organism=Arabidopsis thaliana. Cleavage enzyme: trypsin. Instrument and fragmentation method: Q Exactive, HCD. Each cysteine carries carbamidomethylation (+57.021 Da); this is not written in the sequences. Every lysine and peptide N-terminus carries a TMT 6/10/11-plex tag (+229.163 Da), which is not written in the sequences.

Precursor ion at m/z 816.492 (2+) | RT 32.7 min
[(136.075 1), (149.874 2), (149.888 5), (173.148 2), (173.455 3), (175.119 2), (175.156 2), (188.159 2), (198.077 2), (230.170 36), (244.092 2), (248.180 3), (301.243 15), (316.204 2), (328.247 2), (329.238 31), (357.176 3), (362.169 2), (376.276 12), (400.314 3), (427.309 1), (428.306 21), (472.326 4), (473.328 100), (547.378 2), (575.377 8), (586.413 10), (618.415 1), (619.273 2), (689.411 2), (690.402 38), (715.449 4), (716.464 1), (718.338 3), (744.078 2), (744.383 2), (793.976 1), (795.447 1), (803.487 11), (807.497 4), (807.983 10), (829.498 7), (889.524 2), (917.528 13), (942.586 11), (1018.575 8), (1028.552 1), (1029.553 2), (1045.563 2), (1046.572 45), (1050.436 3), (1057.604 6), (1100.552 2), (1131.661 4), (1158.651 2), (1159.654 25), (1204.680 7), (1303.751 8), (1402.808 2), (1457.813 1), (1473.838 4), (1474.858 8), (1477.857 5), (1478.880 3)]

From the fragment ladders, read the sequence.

The precursor m/z of 816.492 at charge 2+ translates to a neutral mass of 1630.969 Da.

The y ions, taken from the C-terminus, build up from water plus a proton (19.018):
y1 376.276: +357.258 = K(+229.16)
y2 473.328: +97.052 = P
y3 586.413: +113.085 = L/I
y4 715.449: +129.036 = E
y5 829.498: +114.049 = N
y6 942.586: +113.088 = L/I
y7 1057.604: +115.018 = D
y8 1204.680: +147.076 = F
y9 1303.751: +99.071 = V
What remains between the final y ion and the whole peptide (MH+)? 328.23 = V with the terminal +229.16

Beginning at a proton (1.007), read the b ions from the N-terminus:
b1 329.238: +328.231 = V with the terminal +229.16
b2 428.306: +99.068 = V
b3 575.377: +147.071 = F
b4 690.402: +115.025 = D
b5 803.487: +113.085 = L/I
b6 917.528: +114.041 = N
b7 1046.572: +129.044 = E
b8 1159.654: +113.082 = L/I
The gap from the last b ion to the whole peptide (MH+, less water) is 454.31, which corresponds to a gap that fits K(+229.16) + P (order open)

Calculated mass 1630.970 Da; matched peptide VVFDLNEIPK. Telling L from I takes more than these masses.

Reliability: firm
Peak assignments: 473.33 [y2]; 1046.57 [b7]; 690.40 [b4]; 230.17 [tag ion]; 329.24 [b1]; 1159.65 [b8]; 428.31 [b2]; 301.24 [a1]; 917.53 [b6]; 376.28 [y1]; 803.49 [b5]; 942.59 [y6]; 586.41 [y3]; 807.98 [p-NH3^2]; 575.38 [b3]; 1018.58 [a7]; 1303.75 [y9]; 829.50 [y5]; 1204.68 [y8]; 1057.60 [y7]; 1131.66 [a8]; 715.45 [y4]; 400.31 [a2]; 357.18 [internal LNE]; 244.09 [internal NE]; 547.38 [a3]; 362.17 [internal VFD]; 1029.55 [b7-NH3]; 1028.55 [b7-H2O]